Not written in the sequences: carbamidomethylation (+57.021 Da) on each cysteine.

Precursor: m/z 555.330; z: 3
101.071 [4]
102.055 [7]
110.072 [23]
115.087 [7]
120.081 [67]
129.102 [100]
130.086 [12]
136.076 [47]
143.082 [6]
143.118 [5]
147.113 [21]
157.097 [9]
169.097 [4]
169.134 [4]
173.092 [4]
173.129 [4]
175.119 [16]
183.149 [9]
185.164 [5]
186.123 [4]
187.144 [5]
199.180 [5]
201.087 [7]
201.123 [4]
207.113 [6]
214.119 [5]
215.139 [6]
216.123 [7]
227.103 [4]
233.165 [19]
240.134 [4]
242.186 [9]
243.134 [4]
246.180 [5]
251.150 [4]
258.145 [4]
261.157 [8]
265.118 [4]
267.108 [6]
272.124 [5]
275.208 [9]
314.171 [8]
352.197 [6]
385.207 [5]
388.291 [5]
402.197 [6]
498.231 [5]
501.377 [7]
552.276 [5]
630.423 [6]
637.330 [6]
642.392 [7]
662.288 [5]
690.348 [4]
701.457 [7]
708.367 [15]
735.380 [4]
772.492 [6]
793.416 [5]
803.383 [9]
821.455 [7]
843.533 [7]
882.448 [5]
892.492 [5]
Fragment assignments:
147.113: y1
275.208: y2
388.291: y3
501.377: y4
630.423: y5
701.457: y6
772.492: y7
843.533: y8
157.097: b2
258.145: b3
637.330: b6
708.367: b7
821.455: b8
892.492: b9
130.086: y1-17
240.134: b3-18
129.102: a2
115.087: int. AA-28
143.082: int. AA
173.092: int. EA-28
173.129: int. VT-28
187.144: int. TL-28
201.087: int. EA
201.123: int. VT
214.119: int. AAA
215.139: int. TL
242.186: int. LK
243.134: int. EL
251.150: int. LH
267.108: int. HE
272.124: int. AAE
314.171: int. EAL
352.197: int. TLH
385.207: int. EALA
102.055: imm(E)
110.072: imm(H)
Call: GVTLHEALAAAELLKK 99%
Modified residues: none | Bond coverage: 12 of 15 | From protein: Transketolase (TKT, P29401) | Residues: 509-524 | Taxon: Homo sapiens | Neutral mass: 1662.968 Da | Stretches of unproven order: G1-V2, L4-E6

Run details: Derived from Homo sapiens. Experimental condition: material: primary fibroblasts; treatment: interleukin 1-beta; extract: cytoplasmic fraction; method: Q Exactive, data-dependent, label-free. These are HCD spectra.